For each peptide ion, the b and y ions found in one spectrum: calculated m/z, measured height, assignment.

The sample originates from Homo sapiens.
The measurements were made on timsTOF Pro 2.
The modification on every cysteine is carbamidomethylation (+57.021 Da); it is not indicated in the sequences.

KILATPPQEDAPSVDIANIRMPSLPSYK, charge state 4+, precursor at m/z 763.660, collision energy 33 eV
355.270 [52%] [b3] 425.263 [74%] [b8 2+] 426.307 [48%] [b4]
489.785 [59%] [b9 2+] 494.261 [38%] [y4] 527.355 [76%] [b5]
547.298 [56%] [b10 2+] 582.817 [41%] [b11 2+] 607.345 [29%] [y5]
624.408 [79%] [b6] 631.343 [50%] [b12 2+] 674.859 [59%] [b13 2+]
688.871 [51%] [y12 2+] 724.393 [42%] [b14 2+] 745.413 [51%] [y13 2+]
791.430 [41%] [y7] 802.927 [77%] [y14 2+] 849.519 [25%] [b8]
852.461 [47%] [y15 2+] 895.977 [25%] [y16 2+] 944.503 [100%] [y17 2+]
978.562 [48%] [b9] 980.022 [54%] [y18 2+] 1037.536 [47%] [y19 2+]
1093.589 [26%] [b10] 1102.057 [51%] [y20 2+] 1164.626 [29%] [b11]
1166.086 [18%] [y21 2+] 1279.686 [43%] [b24 2+] 1305.698 [36%] [y11]
1313.663 [16%] [y24 2+]

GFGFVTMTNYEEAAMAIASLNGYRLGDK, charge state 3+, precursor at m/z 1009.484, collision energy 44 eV
205.097 [29%] [b2] 262.119 [22%] [b3] 376.208 [26%] [y6 2+]
409.187 [58%] [b4] 432.245 [11%] [y4] 508.255 [51%] [b5]
561.799 [17%] [y10 2+] 588.346 [26%] [y5] 609.303 [53%] [b6]
653.859 [22%] [y12 2+] 740.344 [37%] [b7] 751.410 [46%] [y6]
754.898 [28%] [y14 2+] 808.431 [18%] [y7] 825.935 [20%] [y16 2+]
841.391 [14%] [b8] 890.457 [24%] [y17 2+] 922.474 [44%] [y8]
954.978 [33%] [y18 2+] 1035.558 [15%] [y9] 1036.510 [24%] [y19 2+]
1093.531 [50%] [y20 2+] 1118.498 [9%] [b10] 1122.590 [35%] [y10]
1144.055 [32%] [y21 2+] 1193.627 [27%] [y11] 1209.575 [67%] [y22 2+]
1260.099 [100%] [y23 2+] 1306.711 [17%] [y12] 1309.633 [67%] [y24 2+]
1377.749 [16%] [y13] 1383.167 [35%] [y25 2+] 1411.678 [17%] [y26 2+]
1579.826 [7%] [y15] 1649.697 [13%] [b15]

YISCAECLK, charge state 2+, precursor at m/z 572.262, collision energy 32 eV
260.197 [9%] [y2] 277.155 [21%] [b2] 364.187 [31%] [b3]
420.228 [14%] [y3] 549.270 [18%] [y4] 620.307 [8%] [y5]
780.338 [15%] [y6] 867.370 [100%] [y7] 980.454 [20%] [y8]